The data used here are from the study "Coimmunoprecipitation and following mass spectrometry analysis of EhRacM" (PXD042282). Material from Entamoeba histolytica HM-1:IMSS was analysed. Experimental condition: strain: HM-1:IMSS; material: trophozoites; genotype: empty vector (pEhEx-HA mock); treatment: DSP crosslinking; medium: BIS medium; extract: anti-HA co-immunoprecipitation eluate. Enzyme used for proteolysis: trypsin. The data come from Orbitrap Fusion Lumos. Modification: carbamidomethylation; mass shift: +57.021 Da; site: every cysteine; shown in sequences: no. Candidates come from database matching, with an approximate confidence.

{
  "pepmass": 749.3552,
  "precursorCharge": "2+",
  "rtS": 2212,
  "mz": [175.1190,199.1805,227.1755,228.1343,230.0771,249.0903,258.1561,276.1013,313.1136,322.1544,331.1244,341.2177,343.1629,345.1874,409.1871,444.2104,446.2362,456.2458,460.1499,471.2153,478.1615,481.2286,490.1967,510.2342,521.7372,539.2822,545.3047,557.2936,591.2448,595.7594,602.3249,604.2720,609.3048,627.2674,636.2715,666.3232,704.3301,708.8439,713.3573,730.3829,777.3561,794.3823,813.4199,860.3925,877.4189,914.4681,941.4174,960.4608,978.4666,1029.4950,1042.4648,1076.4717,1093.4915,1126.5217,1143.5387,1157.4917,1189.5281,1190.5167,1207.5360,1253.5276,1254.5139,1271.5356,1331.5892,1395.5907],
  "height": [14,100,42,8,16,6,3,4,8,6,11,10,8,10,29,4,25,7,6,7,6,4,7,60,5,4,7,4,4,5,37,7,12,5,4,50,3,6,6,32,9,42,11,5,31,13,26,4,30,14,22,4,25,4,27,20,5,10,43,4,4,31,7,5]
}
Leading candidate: LLNDTM[Oxidation]QGVTSM[Oxidation]R (0.99)
Theoretical neutral mass: 1496.6963 Da; Intensity explained: 85%; Backbone bonds with an ion: 11 of 12; Observed mass: 1496.696 Da; Stretches of unproven order: none
Fragment matches: 199.1805 a2 | 510.2342 y4 | 666.3232 y6 | 1207.5360 y11-CH4SO | 227.1755 b2 | 794.3823 y7 | 602.3249 y6-CH4SO | 730.3829 y7-CH4SO | 1271.5356 y11 | 877.4189 y8-CH4SO | 978.4666 y9-CH4SO | 409.1871 y3 | 941.4174 y8 | 1093.4915 y10-CH4SO | 446.2362 y4-CH4SO | 1042.4648 y9 | 1157.4917 y10 | 230.0771 internal ND | 175.1190 y1 | 609.3048 y5 | 331.1244 internal NDT | 345.1874 y3-CH4SO | 341.2177 b3 | 777.3561 y7-NH3 | 343.1629 internal LND | 313.1136 internal NDT-H2O | 228.1343 internal LN | 471.2153 y8²⁺ | 604.2720 y11-CH4SO²⁺ | 545.3047 y5-CH4SO | 456.2458 b4 | 249.0903 internal TM[Oxidation] | 322.1544 y2 | 478.1615 internal NDTM[Oxidation] | 521.7372 y9²⁺ | 627.2674 y11-H2O²⁺ | 276.1013 internal M[Oxidation]Q | 636.2715 y11²⁺ | 444.2104 internal LNDT | 1253.5276 y11-H2O | 557.2936 b5 | 539.2822 b5-H2O | 1254.5139 y11-NH3 | 704.3301 b6 | 258.1561 y2-CH4SO